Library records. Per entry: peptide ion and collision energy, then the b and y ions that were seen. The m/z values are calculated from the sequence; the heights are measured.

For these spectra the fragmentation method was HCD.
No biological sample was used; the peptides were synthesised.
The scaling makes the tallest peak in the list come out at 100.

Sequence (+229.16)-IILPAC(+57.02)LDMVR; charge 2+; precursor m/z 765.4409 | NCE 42
343.254 (100) [b1]
456.338 (73) [b2]
405.228 (69) [y3]
569.422 (55) [b3]
175.119 (49) [y1]
961.459 (41) [y8]
1187.628 (21) [y10]
737.512 (18) [b5]
1074.543 (15) [y9]
274.187 (6) [y2]
520.255 (6) [y4]
897.543 (6) [b6]
1125.654 (6) [b8]
793.370 (4) [y6]
864.407 (4) [y7]
633.339 (3) [y5]
666.475 (2) [b4]

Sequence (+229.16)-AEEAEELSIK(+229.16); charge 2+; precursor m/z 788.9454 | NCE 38
376.276 (100) [y1]
888.415 (57) [b6]
559.292 (51) [b3]
576.392 (50) [y3]
430.250 (49) [b2]
301.207 (41) [b1]
759.372 (41) [b5]
489.360 (30) [y2]
630.330 (30) [b4]
689.476 (27) [y4]
1001.499 (23) [b7]
1088.531 (19) [b8]
818.518 (16) [y5]
1018.598 (12) [y7]
947.561 (8) [y6]
1147.641 (5) [y8]
1276.683 (5) [y9]
1201.615 (3) [b9]

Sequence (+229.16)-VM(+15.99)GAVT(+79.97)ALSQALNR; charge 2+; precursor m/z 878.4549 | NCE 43
329.239 (100) [b1]
175.119 (77) [y1]
872.495 (44) [y8]
688.374 (28) [y6]
801.458 (19) [y7]
604.333 (18) [b4]
473.283 (17) [y4]
601.342 (17) [y5]
289.162 (12) [y2]
402.246 (12) [y3]
476.274 (11) [b2]
533.295 (10) [b3]
703.401 (8) [b5]

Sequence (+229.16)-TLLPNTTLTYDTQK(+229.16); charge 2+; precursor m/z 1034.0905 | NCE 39
444.302 (100) [b2]
557.386 (59) [b3]
331.218 (58) [b1]
605.382 (31) [y3]
376.276 (22) [y1]
504.334 (10) [y2]
1510.795 (10) [y11]
720.409 (9) [y4]
984.520 (9) [y6]
883.472 (7) [y5]
1097.604 (4) [y7]
768.482 (3) [b5]
970.577 (3) [b7]
1198.652 (3) [y8]
869.529 (2) [b6]
1083.661 (2) [b8]
1299.699 (2) [y9]
1184.709 (1) [b9]
1413.742 (1) [y10]
1462.799 (1) [b11]

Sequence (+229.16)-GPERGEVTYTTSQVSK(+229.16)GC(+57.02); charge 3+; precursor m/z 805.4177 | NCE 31
680.360 (100) [y4]
818.412 (79) [b13++]
867.947 (64) [b14++]
779.428 (61) [y5]
994.519 (40) [y7]
660.343 (39) [b10++]
710.867 (34) [b11++]
754.383 (32) [b12++]
907.487 (25) [y6]
609.819 (24) [b9++]
1095.567 (21) [y8]
528.288 (19) [b8++]
593.328 (18) [y3]
911.463 (15) [b15++]
428.230 (14) [b6++]
335.198 (10) [b4++]
1196.614 (10) [y9]
1064.531 (8) [y17++]

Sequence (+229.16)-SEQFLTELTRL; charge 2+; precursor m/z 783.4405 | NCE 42
721.372 (100) [b4]
574.303 (93) [b3]
1064.546 (48) [b7]
446.245 (47) [b2]
834.456 (40) [b5]
317.202 (34) [b1]
389.251 (29) [y3]
502.335 (28) [y4]
935.504 (24) [b6]
732.425 (19) [y6]
1120.636 (19) [y9]
288.203 (15) [y2]
717.893 (12) [b10++]
992.578 (11) [y8]
845.509 (9) [y7]
631.377 (7) [y5]
1249.679 (6) [y10]
1177.630 (5) [b8]
132.102 (4) [y1]

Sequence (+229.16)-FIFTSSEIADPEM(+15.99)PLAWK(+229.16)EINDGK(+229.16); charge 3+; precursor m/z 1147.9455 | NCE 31
1340.694 (100) [b10]
1051.571 (73) [y14++]
433.297 (67) [y2]
490.323 (27) [b2]
865.006 (27) [y11++]
1041.545 (27) [b7]
377.239 (20) [b1]
637.391 (20) [b3]
1154.630 (20) [b8]
662.367 (13) [y4]
738.439 (13) [b4]
904.494 (13) [y6]
1225.667 (13) [b9]
1261.752 (13) [y7]
1447.831 (13) [y8]
376.276 (7) [y1]
548.324 (7) [y3]
631.379 (7) [y7++]
724.419 (7) [y8++]
759.938 (7) [y9++]
775.451 (7) [y5]
825.471 (7) [b5]
912.503 (7) [b6]
938.524 (7) [y12++]
1144.604 (7) [y16++]

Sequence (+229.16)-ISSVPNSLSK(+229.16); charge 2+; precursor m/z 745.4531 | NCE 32
874.520 (100) [y6]
616.387 (54) [b4]
517.318 (45) [b3]
343.254 (29) [b1]
1147.652 (24) [y9]
463.308 (18) [y2]
376.276 (15) [y1]
430.286 (15) [b2]
663.424 (9) [y4]
973.588 (8) [y7]
1060.620 (8) [y8]
576.392 (7) [y3]
777.467 (5) [y5]
1027.599 (5) [b8]
914.514 (4) [b7]
827.482 (3) [b6]
437.763 (2) [y6++]
487.298 (2) [y7++]
1114.631 (2) [b9]

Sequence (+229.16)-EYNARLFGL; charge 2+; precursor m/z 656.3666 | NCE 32
432.232 (100) [b5++]
359.213 (75) [b1]
953.520 (49) [y8]
636.319 (45) [b3]
562.309 (43) [b7++]
590.819 (37) [b8++]
336.192 (31) [y3]
189.123 (30) [y2]
488.774 (26) [b6++]
707.356 (25) [b4]
522.276 (22) [b2]
676.414 (15) [y6]
790.457 (15) [y7]
132.102 (8) [y1]
449.276 (5) [y4]
605.377 (4) [y5]